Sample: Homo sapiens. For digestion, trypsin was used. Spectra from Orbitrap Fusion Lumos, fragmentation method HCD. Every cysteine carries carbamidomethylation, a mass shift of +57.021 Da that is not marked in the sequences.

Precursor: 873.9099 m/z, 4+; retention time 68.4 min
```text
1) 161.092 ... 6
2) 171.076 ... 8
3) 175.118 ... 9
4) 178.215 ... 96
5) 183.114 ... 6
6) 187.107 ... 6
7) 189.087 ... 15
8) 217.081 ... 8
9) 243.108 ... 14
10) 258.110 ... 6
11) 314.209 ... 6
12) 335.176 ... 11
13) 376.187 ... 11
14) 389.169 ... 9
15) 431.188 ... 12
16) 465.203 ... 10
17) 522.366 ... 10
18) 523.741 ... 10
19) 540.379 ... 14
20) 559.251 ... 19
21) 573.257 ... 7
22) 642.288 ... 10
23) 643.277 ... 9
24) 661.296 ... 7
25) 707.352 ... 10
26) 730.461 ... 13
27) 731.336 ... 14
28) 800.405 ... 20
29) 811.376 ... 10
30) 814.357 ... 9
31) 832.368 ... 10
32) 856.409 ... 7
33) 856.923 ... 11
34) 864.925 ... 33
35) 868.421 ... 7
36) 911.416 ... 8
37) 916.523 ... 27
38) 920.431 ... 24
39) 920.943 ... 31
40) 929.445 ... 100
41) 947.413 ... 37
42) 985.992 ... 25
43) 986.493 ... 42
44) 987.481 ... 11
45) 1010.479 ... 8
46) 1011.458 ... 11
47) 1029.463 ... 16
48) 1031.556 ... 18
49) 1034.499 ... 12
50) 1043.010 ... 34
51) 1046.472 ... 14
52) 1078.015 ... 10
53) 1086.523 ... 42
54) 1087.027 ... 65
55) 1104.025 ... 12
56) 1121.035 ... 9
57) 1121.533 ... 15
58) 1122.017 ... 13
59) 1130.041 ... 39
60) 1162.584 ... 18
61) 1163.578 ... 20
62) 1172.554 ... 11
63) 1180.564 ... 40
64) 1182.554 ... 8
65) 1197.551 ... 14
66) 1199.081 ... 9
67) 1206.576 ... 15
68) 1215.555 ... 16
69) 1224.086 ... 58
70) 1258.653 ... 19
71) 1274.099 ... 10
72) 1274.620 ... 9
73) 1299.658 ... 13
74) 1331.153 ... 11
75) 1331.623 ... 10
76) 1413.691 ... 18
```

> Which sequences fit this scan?
STNQQTATDVSTSSNIEESVNHMDGESLK[+114.0429]LR [near certain]

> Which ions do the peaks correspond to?
161.092 a(2), 171.076 b(2)-H2O, 175.118 y(1), 187.107 int. VS, 189.087 b(2), 217.081 int. TD, 243.108 int. NQ, 389.169 int. TATD, 431.188 b(4), 559.251 b(5), 642.288 b(6)-H2O, 643.277 b(6)-NH3, 707.352 y(11)++, 730.461 y(5), 731.336 b(7), 800.405 y(13)++, 832.368 b(8), 856.409 y(14)-NH3++, 864.925 y(14)++, 916.523 y(7), 920.431 y(15)-H2O++, 920.943 y(15)-NH3++, 929.445 y(15)++, 947.413 b(9), 985.992 y(16)++, 986.493 y(16)++ 13C, 1029.463 b(10)-NH3, 1031.556 y(8), 1034.499 y(17)-NH3++, 1043.010 y(17)++, 1046.472 b(10), 1078.015 y(18)-NH3++, 1086.523 y(18)++, 1087.027 y(18)++ 13C, 1121.035 y(19)-H2O++, 1121.533 y(19)-NH3++, 1130.041 y(19)++, 1162.584 y(9), 1163.578 y(9) 13C, 1180.564 y(20)++, 1215.555 y(21)-NH3++, 1224.086 y(21)++, 1299.658 y(10), 1413.691 y(11)

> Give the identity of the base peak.
The m/z 929.445 peak is y(15)++, meaning the last 15 residues (EESVNHMDGESLKLR), charge 2+.

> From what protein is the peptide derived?
MORC family CW-type zinc finger protein 3 (MORC3, Q14149), residues 863 to 893.

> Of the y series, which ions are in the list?
y1, y5, y7, y8, y9, y10, y11, y13, y14, y15, y16, y17, y18, y19, y20 and y21.